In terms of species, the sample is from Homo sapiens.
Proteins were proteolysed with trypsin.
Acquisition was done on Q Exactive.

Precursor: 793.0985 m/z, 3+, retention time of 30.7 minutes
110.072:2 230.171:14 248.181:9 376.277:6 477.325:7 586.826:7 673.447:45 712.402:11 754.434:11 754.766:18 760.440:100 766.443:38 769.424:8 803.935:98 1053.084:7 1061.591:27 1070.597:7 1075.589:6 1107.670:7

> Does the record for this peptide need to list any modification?
Yes. To report: a TMT 6/10/11-plex tag on the N-terminus, a TMT 6/10/11-plex tag on K1, carbamidomethylation on C6, phosphorylation on S9 and a TMT 6/10/11-plex tag on K13.

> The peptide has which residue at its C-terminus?
Lysine, i.e. K.

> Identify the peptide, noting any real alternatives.
[+229.1629]-K[+229.1629]FLMEC[+57.0215]RNS[+79.9663]PVTK[+229.1629]
Assignment confidence: confident, 99%
Runners-up: nothing close

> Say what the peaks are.
230.17 tag ion, 376.28 y1, 477.33 y2, 586.83 y8-H3PO4^2+, 673.45 y4, 712.40 b7^2+, 760.44 parent-H3PO4^3+, 769.42 b8^2+, 803.94 b9-H3PO4^2+, 1107.67 b5

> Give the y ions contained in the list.
y1, y2 and y4.